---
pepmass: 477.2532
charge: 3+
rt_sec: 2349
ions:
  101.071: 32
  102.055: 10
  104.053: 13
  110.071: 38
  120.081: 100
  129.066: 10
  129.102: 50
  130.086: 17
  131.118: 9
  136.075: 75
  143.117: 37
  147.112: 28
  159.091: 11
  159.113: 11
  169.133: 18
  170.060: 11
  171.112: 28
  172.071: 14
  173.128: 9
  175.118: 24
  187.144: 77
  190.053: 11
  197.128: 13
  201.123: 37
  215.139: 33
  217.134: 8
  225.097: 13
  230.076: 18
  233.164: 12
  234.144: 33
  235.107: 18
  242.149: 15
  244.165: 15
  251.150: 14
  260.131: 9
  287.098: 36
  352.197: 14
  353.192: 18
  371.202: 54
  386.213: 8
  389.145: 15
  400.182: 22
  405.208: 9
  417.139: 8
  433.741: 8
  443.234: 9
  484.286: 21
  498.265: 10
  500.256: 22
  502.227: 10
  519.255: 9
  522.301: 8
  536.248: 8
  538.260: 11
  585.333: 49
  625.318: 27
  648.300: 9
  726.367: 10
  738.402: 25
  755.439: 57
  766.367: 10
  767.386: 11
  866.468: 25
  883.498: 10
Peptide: LGNDFQGLTIHSK, very high
Calculated monoisotopic mass: 1428.7361 Da; Precursor error: +1.1 ppm; Share of listed intensity explained: 61%; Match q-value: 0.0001; From protein: Glyoxalase domain-containing protein 4-like (LOC116293620, A0A6P8HPE6); Location: 82-94; Neutral mass: 1428.738 Da; Order not shown by the fragments: L1-G2, N3-D4, G7-L8
Peak identities: 147.112 y(1) | 234.144 y(2) | 371.202 y(3) | 484.286 y(4) | 585.333 y(5) | 755.439 y(7) | 883.498 y(8) | 171.112 b(2) | 400.182 b(4) | 129.102 y(1)-H2O | 130.086 y(1)-NH3 | 353.192 y(3)-H2O | 866.468 y(8)-NH3 | 433.741 y(8)-NH3++ | 143.117 a(2) | 172.071 int(GN) | 187.144 int(LT-CO) | 197.128 int(LT-H2O) | 215.139 int(LT) | 225.097 int(HS) | 230.076 int(ND) | 251.150 int(IH) | 287.098 int(GND) | 352.197 int(TIH) | 101.071 immonium Q | 110.071 immonium H | 120.081 immonium F

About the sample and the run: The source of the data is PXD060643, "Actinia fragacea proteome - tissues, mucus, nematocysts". Sample origin: Actinia fragacea. Sample details: material: nematocysts; extract: SDT buffer protein extract, trypsin digest. The proteins underwent trypsin digestion. Tandem mass spectra were obtained on Q Exactive HF.